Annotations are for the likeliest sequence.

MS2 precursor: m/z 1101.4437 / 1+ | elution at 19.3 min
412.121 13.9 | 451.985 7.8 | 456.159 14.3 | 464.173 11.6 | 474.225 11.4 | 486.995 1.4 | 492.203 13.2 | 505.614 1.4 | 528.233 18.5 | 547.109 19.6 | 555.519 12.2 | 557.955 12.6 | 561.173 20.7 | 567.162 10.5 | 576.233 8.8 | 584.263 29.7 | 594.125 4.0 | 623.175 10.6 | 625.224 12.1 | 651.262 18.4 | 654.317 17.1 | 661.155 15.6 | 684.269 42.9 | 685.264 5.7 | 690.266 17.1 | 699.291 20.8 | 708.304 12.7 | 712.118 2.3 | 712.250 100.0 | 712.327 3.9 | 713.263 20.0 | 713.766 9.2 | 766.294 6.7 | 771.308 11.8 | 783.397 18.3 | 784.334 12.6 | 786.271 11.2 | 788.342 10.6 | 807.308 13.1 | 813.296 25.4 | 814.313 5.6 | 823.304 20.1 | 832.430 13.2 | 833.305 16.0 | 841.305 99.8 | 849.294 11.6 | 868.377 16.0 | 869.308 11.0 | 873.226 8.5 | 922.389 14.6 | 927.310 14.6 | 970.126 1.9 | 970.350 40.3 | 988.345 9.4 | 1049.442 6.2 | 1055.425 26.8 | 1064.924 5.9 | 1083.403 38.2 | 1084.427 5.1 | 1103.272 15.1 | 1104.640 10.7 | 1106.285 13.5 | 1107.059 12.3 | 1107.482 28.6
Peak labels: 584.263 is y5+; 699.291 is y6+; 841.305 is b7+; 970.350 is b8+; 823.304 is b7-H2O+; 1084.427 is prec-NH3+
Best match: SEWDGHEEL
Assignment confidence: 99%
Chemical formula: C47H64N12O19; Theoretical neutral mass: 1100.4411 Da; Precursor mass error: -4.2 ppm; Share of listed intensity explained: 20%; Bonds covered: 4 of 8; Species: Homo sapiens; Observed mass: 1100.436 Da; Stretches of unproven order: S1-W3, G5-E7

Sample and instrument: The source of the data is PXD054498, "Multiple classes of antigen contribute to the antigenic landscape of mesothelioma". Organism: Homo sapiens. Pleural effusion cells lysed; HLA class I complexes immunoprecipitated with W6/32 on Protein A resin, eluted with 10% acetic acid, filtered through a 5 kDa cutoff; Evosep One Whisper 20 SPD, timsTOF Pro 2 DDA with iRT peptides. The peptides were measured without protease digestion. The mass spectrometer used for acquisition was Bruker Daltonics timsTOF series.